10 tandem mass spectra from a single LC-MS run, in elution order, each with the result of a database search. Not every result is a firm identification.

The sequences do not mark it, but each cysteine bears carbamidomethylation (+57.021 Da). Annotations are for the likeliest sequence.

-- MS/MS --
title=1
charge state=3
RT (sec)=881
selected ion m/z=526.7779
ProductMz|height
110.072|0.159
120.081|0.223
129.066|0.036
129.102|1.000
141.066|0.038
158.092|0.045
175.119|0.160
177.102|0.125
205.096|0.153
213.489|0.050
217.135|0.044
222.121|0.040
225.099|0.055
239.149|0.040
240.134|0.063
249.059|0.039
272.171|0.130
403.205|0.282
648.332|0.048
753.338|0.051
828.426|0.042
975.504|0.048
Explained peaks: nothing assigned
Ranked matches: none found

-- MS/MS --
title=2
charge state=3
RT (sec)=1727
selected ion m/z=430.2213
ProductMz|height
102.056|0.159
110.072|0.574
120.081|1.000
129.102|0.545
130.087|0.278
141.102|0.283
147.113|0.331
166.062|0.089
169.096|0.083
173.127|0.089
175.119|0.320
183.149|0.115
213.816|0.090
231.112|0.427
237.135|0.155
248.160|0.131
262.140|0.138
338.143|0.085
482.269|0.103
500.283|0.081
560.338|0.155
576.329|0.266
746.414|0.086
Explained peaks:
y1: 175.119
y4: 500.283
y4-H2O: 482.269
a3: 262.140
Ranked matches: {"TTSASAAQAPLDR": "possible, 60%", "something else": "possible, 40%"}

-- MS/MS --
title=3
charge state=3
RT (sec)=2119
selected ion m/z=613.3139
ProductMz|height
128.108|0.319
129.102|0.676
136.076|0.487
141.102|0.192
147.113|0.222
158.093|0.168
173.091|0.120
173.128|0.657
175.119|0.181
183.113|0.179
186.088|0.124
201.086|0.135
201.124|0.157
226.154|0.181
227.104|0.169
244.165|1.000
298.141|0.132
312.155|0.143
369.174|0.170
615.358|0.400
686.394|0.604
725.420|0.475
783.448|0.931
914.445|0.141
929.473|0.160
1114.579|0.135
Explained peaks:
y1: 175.119
y6: 615.358
y7: 686.394
y8: 783.448
b2: 201.086
y1-NH3: 158.093
a2: 173.091
int. AGG: 186.088
Y immonium: 136.076
Ranked matches: {"AEQQAGHGYLPAGGNVLR": "probable, 90%"}
Mods: none | Matched intensity: 38% | Bonds covered: 5 of 17

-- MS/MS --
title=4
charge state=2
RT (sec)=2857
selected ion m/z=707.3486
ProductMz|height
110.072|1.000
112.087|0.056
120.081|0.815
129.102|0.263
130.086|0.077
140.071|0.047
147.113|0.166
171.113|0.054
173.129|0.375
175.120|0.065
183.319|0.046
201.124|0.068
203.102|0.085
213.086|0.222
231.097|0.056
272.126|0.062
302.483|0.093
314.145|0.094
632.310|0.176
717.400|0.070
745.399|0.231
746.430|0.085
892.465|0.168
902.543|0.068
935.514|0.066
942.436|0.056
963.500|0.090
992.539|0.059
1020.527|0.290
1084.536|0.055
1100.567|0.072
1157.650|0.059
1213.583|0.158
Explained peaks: nothing assigned
Ranked matches: no peptide assigned
Part of the spectrum fits: RPSGSFIFAGPTGVGKTELAK (3+), giving y1 147.113, b7 745.399, b8 892.465, b9 963.500, b10 1020.527, y12 1157.650

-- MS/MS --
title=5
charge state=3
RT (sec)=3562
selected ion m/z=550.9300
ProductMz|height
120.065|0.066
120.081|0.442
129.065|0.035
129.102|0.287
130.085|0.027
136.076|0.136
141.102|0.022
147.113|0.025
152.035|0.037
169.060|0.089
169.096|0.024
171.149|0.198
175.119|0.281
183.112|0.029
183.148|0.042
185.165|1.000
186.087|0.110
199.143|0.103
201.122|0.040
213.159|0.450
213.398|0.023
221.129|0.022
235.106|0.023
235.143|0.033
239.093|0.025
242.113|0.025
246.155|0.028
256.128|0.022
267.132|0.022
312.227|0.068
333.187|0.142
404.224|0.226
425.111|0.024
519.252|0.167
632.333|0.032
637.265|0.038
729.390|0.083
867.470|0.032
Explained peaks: nothing assigned
Ranked matches: no peptide assigned

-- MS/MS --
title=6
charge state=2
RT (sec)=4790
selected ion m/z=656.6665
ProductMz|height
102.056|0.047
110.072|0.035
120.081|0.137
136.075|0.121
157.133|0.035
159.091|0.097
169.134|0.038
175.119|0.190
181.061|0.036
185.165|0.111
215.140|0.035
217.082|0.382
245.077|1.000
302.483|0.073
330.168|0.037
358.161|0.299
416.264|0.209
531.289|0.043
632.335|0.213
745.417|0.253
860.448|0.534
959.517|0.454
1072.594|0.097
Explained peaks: nothing assigned
Ranked matches: no confident match

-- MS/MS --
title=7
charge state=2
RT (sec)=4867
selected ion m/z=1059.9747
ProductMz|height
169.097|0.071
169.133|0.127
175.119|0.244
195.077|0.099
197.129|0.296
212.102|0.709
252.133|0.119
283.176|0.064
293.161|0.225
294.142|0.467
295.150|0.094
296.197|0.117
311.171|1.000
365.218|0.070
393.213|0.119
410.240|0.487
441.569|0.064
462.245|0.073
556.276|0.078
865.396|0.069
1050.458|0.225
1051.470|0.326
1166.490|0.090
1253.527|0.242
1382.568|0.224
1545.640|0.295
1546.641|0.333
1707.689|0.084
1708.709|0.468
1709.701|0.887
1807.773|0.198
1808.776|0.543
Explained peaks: nothing assigned
Ranked matches: no reliable match
Part of the spectrum fits: NPVVYYESDWGSEEWTR (2+), giving y1 175.119, b2 212.102, b3 311.171, b4 410.240, y3 462.245, y8 1050.458, y13 1707.689

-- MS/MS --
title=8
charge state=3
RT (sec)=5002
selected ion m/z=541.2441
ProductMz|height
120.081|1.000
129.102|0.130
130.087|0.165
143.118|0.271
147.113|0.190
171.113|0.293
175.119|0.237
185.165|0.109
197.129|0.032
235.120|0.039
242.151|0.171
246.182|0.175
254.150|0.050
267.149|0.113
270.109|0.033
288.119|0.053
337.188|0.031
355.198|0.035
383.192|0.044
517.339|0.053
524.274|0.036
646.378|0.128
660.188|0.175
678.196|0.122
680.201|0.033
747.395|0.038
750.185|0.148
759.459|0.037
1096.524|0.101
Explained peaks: nothing assigned
Ranked matches: unidentified

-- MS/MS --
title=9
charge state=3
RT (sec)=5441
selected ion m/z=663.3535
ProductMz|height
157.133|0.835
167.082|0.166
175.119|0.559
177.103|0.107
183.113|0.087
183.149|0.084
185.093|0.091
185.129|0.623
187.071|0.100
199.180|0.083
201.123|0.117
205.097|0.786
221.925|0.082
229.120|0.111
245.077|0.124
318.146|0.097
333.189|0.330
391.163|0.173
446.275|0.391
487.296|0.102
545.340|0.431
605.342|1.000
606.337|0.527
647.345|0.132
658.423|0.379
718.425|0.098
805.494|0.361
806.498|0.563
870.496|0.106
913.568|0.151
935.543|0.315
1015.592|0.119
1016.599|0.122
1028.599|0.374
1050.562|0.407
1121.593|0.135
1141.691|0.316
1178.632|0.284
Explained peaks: nothing assigned
Ranked matches: unknown

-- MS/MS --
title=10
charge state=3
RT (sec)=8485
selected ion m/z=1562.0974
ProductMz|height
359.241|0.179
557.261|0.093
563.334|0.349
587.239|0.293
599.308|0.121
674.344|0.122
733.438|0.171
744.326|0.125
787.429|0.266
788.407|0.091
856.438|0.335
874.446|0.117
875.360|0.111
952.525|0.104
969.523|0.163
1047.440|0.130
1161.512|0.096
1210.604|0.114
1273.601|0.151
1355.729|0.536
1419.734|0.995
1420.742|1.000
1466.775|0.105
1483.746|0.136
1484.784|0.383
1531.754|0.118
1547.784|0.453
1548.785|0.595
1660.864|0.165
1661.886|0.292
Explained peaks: nothing assigned
Ranked matches: no confident match

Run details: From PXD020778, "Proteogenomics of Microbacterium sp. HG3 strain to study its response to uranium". Sample from Microbacterium sp. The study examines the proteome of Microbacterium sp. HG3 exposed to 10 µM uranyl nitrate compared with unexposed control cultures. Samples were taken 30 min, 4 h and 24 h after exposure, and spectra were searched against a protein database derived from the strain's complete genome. Recorded for this sample: strain: HG3. The protease used was trypsin. Tandem mass spectra were obtained on Q Exactive HF.